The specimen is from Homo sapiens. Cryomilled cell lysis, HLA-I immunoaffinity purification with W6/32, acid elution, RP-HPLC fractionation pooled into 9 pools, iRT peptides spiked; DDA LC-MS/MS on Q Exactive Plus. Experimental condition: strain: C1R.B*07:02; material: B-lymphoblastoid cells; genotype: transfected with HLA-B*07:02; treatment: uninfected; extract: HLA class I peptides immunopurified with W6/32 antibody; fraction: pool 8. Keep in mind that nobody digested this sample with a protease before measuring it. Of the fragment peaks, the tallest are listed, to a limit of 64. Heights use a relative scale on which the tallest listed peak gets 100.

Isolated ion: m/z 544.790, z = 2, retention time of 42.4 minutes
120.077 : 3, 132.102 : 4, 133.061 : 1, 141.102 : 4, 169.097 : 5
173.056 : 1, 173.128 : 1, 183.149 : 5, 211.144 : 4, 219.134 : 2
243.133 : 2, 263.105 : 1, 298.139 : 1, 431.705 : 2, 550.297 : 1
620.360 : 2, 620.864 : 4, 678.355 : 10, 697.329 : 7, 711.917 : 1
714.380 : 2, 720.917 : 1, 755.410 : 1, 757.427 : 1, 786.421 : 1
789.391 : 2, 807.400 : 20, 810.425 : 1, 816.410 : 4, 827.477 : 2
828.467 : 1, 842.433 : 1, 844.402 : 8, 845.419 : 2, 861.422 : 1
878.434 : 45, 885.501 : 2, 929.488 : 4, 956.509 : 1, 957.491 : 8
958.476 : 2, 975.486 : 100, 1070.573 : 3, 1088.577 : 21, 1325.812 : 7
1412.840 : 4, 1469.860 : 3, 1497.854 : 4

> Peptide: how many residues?
9 residues.

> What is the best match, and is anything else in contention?
LPAEQRDFL (near certain)

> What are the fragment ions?
132.102: y1, 141.102: internal PA-CO, 169.097: internal PA, 183.149: a2, 211.144: b2, 263.105: internal DF, 298.139: internal PAE, 550.297: y4, 678.355: y5, 697.329: internal PAEQRD, 789.391: y6-H2O, 807.400: y6, 878.434: y7, 975.486: y8, 1088.577: p

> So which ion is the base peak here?
Peak m/z 975.486 -> y8: the last 8 residues (PAEQRDFL), charge 1+.

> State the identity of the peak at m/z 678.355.
The ion y5 accounts for m/z 678.355: the last 5 residues (QRDFL), charge 1+.

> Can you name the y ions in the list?
y1, y4, y5, y6, y7 and y8.